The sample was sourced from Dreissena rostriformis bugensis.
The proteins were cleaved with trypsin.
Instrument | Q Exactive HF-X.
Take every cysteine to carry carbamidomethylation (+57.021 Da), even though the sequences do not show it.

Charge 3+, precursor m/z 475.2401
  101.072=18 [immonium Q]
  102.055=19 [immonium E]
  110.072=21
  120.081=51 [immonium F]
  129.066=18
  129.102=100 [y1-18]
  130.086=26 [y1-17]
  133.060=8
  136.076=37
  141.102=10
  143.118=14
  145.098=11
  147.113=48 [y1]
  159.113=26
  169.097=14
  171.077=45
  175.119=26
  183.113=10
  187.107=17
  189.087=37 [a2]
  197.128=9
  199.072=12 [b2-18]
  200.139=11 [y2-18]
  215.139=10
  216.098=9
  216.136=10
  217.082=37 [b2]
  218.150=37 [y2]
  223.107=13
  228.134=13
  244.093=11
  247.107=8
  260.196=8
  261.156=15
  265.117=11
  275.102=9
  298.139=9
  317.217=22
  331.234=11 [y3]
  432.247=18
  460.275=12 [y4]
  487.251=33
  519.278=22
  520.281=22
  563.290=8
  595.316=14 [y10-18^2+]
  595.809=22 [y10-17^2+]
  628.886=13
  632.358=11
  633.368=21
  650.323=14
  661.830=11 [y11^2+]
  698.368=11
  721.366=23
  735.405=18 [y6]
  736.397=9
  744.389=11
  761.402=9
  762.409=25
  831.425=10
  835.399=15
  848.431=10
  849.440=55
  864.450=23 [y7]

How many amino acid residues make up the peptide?
Residue count: 12.

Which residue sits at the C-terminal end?
Lysine (K)

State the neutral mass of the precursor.
1422.698 Da, i.e. (m/z − 1.00728) × 3.

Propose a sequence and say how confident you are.
TDQSKEFQEIAK
Conf.: very strong, 99%
Could also be: none

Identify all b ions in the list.
b2.